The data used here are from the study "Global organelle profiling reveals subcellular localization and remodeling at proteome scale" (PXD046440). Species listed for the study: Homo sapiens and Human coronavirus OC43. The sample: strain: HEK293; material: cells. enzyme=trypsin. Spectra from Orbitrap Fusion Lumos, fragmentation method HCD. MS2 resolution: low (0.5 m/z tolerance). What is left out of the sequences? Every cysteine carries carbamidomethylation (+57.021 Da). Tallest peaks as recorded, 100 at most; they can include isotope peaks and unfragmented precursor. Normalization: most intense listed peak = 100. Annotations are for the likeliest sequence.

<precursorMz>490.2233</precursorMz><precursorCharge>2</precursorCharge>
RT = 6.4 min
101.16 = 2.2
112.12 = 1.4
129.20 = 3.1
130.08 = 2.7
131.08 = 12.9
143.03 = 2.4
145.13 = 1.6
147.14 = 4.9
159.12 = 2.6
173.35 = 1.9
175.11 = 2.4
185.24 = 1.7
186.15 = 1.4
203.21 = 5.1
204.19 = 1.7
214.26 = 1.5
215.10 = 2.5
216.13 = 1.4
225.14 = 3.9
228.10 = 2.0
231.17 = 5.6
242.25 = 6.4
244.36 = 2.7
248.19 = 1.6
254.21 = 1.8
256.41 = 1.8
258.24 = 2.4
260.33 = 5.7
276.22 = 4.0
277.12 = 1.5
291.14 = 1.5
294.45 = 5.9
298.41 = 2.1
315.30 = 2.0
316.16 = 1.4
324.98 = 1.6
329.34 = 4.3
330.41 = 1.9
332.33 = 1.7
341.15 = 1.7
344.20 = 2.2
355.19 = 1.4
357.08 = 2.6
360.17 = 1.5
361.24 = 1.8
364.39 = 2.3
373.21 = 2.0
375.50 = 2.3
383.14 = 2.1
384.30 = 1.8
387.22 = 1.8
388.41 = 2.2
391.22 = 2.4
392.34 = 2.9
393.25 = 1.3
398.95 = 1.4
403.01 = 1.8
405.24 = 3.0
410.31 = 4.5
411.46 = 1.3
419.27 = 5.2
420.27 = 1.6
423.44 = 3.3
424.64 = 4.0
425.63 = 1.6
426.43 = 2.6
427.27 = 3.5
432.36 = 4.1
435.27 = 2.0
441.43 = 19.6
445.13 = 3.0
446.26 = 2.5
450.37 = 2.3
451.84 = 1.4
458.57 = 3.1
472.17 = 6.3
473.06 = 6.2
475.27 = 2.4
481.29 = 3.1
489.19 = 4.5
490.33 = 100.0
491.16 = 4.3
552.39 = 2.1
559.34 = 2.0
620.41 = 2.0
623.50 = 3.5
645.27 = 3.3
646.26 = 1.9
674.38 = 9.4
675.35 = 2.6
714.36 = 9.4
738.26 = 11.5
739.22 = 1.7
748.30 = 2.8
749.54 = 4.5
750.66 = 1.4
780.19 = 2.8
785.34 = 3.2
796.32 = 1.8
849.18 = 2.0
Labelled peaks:
147.14 y1+ +K
423.44 y3+ +EM(ox)
552.39 y4+ +E
623.50 y5+ +A
738.26 y6+ +D
242.25 b2+ +LQ
357.08 b3+ +D
129.20 y1-H2O+
276.22 y2-H2O+
225.14 b2-NH3+
410.31 b4-H2O+
214.26 a2+
329.34 a3+
481.29 precursor-H2O++
411.46 b4-H2O+ isotope
739.22 y6+ isotope
Possible peptides:
#1 LQDAEEM(ox)K, confident
Chemical formula: C39H66N10O17S
Calculated monoisotopic mass: 978.4328 Da
Source protein: Kinesin heavy chain isoform 5C (KIF5C, O60282)
Residues: 693-700